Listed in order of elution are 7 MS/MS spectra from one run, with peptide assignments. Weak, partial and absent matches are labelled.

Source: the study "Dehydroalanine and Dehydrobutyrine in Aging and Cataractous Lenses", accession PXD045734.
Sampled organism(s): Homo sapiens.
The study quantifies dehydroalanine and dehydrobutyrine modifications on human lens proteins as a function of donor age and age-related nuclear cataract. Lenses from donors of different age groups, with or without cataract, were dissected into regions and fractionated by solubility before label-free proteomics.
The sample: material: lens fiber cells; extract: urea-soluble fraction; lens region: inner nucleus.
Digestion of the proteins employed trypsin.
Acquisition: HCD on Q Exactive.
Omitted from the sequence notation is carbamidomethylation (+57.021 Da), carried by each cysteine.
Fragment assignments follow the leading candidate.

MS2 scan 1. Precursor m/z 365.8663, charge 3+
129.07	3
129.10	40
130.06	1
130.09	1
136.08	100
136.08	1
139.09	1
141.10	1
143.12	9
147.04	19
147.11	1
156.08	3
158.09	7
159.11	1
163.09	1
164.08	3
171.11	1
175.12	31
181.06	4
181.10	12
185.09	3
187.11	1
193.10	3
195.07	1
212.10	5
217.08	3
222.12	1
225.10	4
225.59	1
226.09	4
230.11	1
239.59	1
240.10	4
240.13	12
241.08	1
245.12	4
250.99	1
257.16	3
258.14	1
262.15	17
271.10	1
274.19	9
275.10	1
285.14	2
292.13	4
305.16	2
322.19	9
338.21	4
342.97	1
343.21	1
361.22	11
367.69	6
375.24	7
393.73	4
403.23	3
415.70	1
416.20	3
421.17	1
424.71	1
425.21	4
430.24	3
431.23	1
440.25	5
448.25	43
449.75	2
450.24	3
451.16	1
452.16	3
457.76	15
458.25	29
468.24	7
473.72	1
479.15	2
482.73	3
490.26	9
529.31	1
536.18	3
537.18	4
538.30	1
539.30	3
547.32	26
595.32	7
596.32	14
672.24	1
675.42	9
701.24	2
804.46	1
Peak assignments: 175.12 [y1 +R], 274.19 [y2 +V], 361.22 [y3 +S], 448.25 [y4 +S], 547.32 [y5 +V], 675.42 [y6 +K], 338.21 [y6++], 804.46 [y7 +E], 292.13 [b2 +YQ], 421.17 [b3 +E], 158.09 [y1-NH3], 257.16 [y2-NH3], 343.21 [y3-H2O], 430.24 [y4-H2O], 431.23 [y4-NH3], 529.31 [y5-H2O], 393.73 [y7-H2O++], 457.76 [y8-H2O++], 458.25 [y8-NH3++], 275.10 [b2-NH3], 159.11 [internal VS-CO], 187.11 [internal VS], 240.13 [internal EK-H2O], 258.14 [internal EK], 136.08 [imm(Y)]
Candidates: {"YQEKVSSVR": "99%"}
Elemental formula: C47H78N14O16
Error: +4.6 ppm
Intensity explained: 54%

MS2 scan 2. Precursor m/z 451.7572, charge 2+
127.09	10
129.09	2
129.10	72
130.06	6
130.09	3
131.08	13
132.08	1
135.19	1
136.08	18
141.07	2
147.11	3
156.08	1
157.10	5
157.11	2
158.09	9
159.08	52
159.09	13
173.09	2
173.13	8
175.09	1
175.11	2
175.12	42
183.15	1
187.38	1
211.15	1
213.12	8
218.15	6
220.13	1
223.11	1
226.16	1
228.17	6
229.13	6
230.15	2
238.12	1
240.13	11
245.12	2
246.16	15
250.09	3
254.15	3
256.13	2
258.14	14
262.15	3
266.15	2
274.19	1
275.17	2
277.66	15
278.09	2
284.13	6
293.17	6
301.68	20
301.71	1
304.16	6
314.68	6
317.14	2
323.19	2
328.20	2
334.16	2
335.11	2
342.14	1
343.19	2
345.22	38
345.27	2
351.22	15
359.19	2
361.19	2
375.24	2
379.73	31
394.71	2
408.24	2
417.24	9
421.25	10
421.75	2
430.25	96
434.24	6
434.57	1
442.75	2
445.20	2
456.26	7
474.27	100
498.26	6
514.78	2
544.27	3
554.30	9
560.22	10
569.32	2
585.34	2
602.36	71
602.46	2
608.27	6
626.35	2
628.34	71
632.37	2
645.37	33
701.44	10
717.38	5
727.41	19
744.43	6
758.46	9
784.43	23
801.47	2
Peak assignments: 175.12 [y1 +R], 246.16 [y2 +A], 345.22 [y3 +V], 474.27 [y4 +E], 645.37 [y5 +K(+43.01)], 323.19 [y5++], 744.43 [y6 +V], 801.47 [y7 +G], 159.08 [b2 +TG], 258.14 [b3 +V], 157.11 [y1-H2O], 158.09 [y1-NH3], 229.13 [y2-NH3], 328.20 [y3-NH3], 456.26 [y4-H2O], 628.34 [y5-NH3], 314.68 [y5-NH3++], 727.41 [y6-NH3], 784.43 [y7-NH3], 141.07 [b2-H2O], 240.13 [b3-H2O], 131.08 [a2], 230.15 [a3], 442.75 [p-H2O++], 129.10 [internal GV-CO], 157.10 [internal GV]
Candidates: {"TGVK(+43.01)EVAR": "80%", "(+43.01)-TGVKEVAR": "5%"}

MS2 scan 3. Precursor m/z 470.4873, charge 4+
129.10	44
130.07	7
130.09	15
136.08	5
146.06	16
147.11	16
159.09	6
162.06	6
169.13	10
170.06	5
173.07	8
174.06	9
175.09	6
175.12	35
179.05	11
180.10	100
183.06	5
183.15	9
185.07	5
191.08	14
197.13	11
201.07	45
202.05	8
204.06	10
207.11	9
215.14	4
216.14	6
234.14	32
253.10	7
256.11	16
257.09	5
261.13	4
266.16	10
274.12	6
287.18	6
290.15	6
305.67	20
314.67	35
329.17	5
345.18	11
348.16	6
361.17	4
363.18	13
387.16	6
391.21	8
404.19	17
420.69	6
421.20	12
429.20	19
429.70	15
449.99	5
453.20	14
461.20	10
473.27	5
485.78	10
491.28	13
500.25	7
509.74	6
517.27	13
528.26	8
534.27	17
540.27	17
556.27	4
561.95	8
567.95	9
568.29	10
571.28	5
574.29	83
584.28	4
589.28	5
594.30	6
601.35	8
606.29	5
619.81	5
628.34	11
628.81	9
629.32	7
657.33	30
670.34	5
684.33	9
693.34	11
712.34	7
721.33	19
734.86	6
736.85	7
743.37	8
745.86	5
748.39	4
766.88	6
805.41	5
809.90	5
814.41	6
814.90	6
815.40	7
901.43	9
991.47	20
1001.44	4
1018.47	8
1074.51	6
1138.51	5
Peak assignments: 147.11 [y1 +K], 207.11 [y3++ +EH], 1018.47 [y8], 509.74 [y8++], 809.90 [y13++], 540.27 [y13+++], 589.28 [y14+++ +M(+15.99)], 261.13 [b2 +LM(+15.99)], 348.16 [b3 +S], 748.39 [b6 +FRP], 129.10 [y1-H2O], 130.09 [y1-NH3], 266.16 [y2-H2O], 594.30 [y5-H2O], 1001.44 [y8-NH3], 606.29 [y10-NH3++], 684.33 [y11-NH3++], 197.13 [b2-CH4SO], 568.29 [b9-NH3++]
Candidates: {"LM(+15.99)SFRPIKM(+31.99)DAQEHK": "35%"}

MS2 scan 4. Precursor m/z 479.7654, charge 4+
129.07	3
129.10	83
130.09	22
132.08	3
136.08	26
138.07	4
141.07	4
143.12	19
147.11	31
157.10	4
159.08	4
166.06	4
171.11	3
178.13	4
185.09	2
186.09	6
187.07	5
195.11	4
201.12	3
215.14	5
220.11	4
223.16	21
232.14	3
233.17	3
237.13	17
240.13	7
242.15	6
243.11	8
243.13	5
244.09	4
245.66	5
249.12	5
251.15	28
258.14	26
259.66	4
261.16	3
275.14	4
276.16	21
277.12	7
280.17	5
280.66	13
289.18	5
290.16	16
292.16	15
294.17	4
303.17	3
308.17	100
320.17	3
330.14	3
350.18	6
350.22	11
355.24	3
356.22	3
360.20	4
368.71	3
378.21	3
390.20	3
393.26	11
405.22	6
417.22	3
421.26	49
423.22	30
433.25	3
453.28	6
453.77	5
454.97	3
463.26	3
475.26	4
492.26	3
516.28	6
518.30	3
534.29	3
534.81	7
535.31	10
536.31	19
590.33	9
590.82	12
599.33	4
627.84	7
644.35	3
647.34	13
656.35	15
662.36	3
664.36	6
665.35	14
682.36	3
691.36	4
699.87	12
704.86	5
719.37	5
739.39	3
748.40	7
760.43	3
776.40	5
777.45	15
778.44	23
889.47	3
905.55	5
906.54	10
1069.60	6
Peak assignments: 147.11 [y1 +K], 276.16 [y2 +E], 423.22 [y3 +F], 536.31 [y4 +I], 665.35 [y5 +Q(+0.98)], 778.44 [y6 +I], 906.54 [y7 +K], 453.77 [y7++], 1069.60 [y8 +Y], 535.31 [y8++], 599.33 [y9++ +Q], 627.84 [y10++ +G], 656.35 [y11++ +G], 699.87 [y12++ +S], 748.40 [y13++ +P], 171.11 [b2 +AV], 308.17 [b3 +H], 421.26 [b4 +L], 518.30 [b5 +P], 259.66 [b5++], 303.17 [b6++ +S], 662.36 [b7 +G], 360.20 [b8++ +G], 129.10 [y1-H2O], 130.09 [y1-NH3], 258.14 [y2-H2O], 405.22 [y3-H2O], 647.34 [y5-H2O], 760.43 [y6-H2O], 590.33 [y9-H2O++], 590.82 [y9-NH3++], 691.36 [y12-NH3++], 739.39 [y13-H2O++], 290.16 [b3-H2O], 294.17 [b6-H2O++], 644.35 [b7-H2O], 682.36 [b13-NH3++], 143.12 [a2], 280.17 [a3], 393.26 [a4], 475.26 [p-H2O++++], 157.10 [internal PS-CO], 185.09 [internal PS], 186.09 [internal GQ], 215.14 [internal IQ(+0.98)-CO], 223.16 [internal HL-CO], 233.17 [internal IF-CO], 237.13 [internal VH], 243.11 [internal GGQ], 243.13 [internal IQ(+0.98)], 249.12 [internal FE-CO], 251.15 [internal HL], 261.16 [internal IF], 277.12 [internal FE], 292.16 [internal YK], 330.14 [internal SGGQ], 350.22 [internal VHL], 356.22 [internal IQ(+0.98)I], 390.20 [internal Q(+0.98)IF], 534.29 [internal YKIQ(+0.98)], 136.08 [imm(Y)]
Candidates: {"AVHLPSGGQYKIQ(+0.98)IFEK": "80%", "AVHLPSGGQ(+0.98)YKIQIFEK": "15%"}

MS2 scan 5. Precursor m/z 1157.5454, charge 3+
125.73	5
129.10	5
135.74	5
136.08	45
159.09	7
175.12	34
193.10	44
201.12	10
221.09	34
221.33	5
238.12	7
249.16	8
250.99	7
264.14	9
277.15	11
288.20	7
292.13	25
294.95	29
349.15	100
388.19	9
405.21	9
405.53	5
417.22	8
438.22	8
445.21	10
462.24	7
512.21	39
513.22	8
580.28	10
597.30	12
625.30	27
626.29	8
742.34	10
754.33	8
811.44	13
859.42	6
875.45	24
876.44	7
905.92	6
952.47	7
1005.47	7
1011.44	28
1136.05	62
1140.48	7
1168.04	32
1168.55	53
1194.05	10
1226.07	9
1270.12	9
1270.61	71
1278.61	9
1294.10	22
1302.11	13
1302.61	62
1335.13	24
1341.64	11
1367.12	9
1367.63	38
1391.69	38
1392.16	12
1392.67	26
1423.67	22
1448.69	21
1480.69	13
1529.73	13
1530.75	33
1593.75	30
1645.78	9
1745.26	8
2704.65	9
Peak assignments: 175.12 [y1 +R], 288.20 [y2 +L], 875.45 [y7], 438.22 [y7++], 1278.61 [y11], 1593.75 [y13 +EW], 1168.04 [y18++], 1302.61 [y21++ +PGD], 1367.12 [y22++ +E], 1423.67 [y23++ +L], 221.09 [b2 +GY], 349.15 [b3 +Q], 512.21 [b4 +Y], 625.30 [b5 +L], 811.44 [y7-CH4SO], 1136.05 [y18-CH4SO++], 1294.10 [y21-NH3++], 1335.13 [y22-CH4SO++], 193.10 [a2], 597.30 [a5], 201.12 [internal SL], 249.16 [internal YL-CO], 264.14 [internal YQ-CO], 277.15 [internal YL], 292.13 [internal YQ], 405.21 [internal QYL], 136.08 [imm(Y)], 159.09 [imm(W)], 1168.55 [y18++ isotope]
Candidates: {"GYQYLLEPGDFRHWN(+0.98)EWGAFQPQM(+15.99)QSLR": "80%", "GYQYLLEPGDFRHWN(+0.98)EWGAFQP(+15.99)QMQSLR": "5%"}

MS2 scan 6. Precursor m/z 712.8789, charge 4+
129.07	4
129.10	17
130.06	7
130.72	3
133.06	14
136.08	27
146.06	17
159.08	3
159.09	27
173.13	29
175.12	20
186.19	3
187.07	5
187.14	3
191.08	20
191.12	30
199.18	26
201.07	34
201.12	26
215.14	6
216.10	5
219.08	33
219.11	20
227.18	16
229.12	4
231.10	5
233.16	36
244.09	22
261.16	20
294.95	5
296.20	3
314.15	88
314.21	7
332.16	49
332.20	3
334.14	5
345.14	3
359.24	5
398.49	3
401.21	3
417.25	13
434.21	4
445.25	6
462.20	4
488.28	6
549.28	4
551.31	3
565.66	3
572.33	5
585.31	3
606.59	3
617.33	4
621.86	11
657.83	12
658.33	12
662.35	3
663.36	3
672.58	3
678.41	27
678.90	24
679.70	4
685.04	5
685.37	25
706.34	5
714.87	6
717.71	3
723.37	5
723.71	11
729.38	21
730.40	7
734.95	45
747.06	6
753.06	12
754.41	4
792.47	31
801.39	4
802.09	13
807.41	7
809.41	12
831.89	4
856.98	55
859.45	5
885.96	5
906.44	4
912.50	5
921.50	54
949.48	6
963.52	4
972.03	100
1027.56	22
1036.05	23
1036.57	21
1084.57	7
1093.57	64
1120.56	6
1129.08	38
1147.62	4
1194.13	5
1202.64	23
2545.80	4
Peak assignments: 175.12 [y1 +R], 359.24 [y3 +IA], 488.28 [y4 +E], 617.33 [y5 +E], 730.40 [y6 +L], 859.45 [y7 +E], 572.33 [y9++ +RK], 621.86 [y10++ +V], 678.41 [y11++ +L], 734.95 [y12++ +I], 792.47 [y13++ +D], 856.98 [y14++ +E], 921.50 [y15++ +E], 972.03 [y16++ +T], 1036.05 [y17++ +Q], 1093.57 [y18++ +N(+0.98)], 729.38 [y18+++], 1129.08 [y19++ +A], 753.06 [y19+++], 1202.64 [y20++ +F], 802.09 [y20+++], 219.08 [b2 +MS], 332.16 [b3 +L], 445.25 [b4 +I], 663.36 [b6 +FA], 906.44 [b8 +N(+0.98)Q], 912.50 [y15-H2O++], 963.52 [y16-NH3++], 1027.56 [y17-NH3++], 1084.57 [y18-H2O++], 1120.56 [y19-NH3++], 201.07 [b2-H2O], 314.15 [b3-H2O], 191.08 [a2], 417.25 [a4], 173.13 [internal SL-CO], 187.07 [internal AN(+0.98)], 191.12 [internal FA-CO], 199.18 [internal LI-CO], 201.12 [internal SL], 216.10 [internal N(+0.98)Q-CO], 219.11 [internal FA], 227.18 [internal LI], 231.10 [internal TE], 233.16 [internal IF-CO], 244.09 [internal N(+0.98)Q], 261.16 [internal IF], 296.20 [internal SLI-H2O], 314.21 [internal SLI], 332.20 [internal IFA], 334.14 [internal FAN(+0.98)], 345.14 [internal N(+0.98)QT]
Candidates: {"MSLIFAN(+0.98)QTEEDILVRKELEEIAR": "90%", "MSLIFANQ(+0.98)TEEDILVRKELEEIAR": "5%"}
Elemental formula: C124H206N32O42S
Error: +6.2 ppm
Intensity explained: 75%

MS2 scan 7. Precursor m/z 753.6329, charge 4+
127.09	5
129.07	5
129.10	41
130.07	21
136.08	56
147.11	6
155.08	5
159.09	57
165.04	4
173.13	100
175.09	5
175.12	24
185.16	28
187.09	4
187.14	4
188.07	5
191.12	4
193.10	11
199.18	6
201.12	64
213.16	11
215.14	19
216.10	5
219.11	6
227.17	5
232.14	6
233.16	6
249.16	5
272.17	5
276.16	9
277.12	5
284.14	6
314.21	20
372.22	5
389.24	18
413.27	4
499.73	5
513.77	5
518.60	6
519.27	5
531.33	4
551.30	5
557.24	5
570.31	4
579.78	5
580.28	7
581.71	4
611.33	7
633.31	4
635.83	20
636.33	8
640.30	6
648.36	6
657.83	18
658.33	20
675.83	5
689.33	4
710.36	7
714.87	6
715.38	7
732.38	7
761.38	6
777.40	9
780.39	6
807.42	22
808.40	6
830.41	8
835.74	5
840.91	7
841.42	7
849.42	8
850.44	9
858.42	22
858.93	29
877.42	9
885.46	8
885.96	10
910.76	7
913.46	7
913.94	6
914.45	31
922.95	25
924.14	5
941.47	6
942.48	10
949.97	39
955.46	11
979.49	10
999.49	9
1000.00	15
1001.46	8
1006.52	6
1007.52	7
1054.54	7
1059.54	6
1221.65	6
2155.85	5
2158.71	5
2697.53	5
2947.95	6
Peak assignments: 175.12 [y1 +R], 232.14 [y2 +G], 551.30 [y4 +YR], 276.16 [y4++], 635.83 [y10++], 858.42 [y14++], 922.95 [y15++ +E], 979.49 [y16++ +L], 841.42 [b7], 955.46 [b8 +N], 1054.54 [b9 +V], 777.40 [y12-H2O++], 849.42 [y14-H2O++], 913.94 [y15-H2O++], 914.45 [y15-NH3++], 136.08 [imm(Y)], 159.09 [imm(W)], 858.93 [y14++ isotope]
Candidates: {"FNEIHSLNVLEGSW(+15.99)VLYELSNYRGR": "35%"}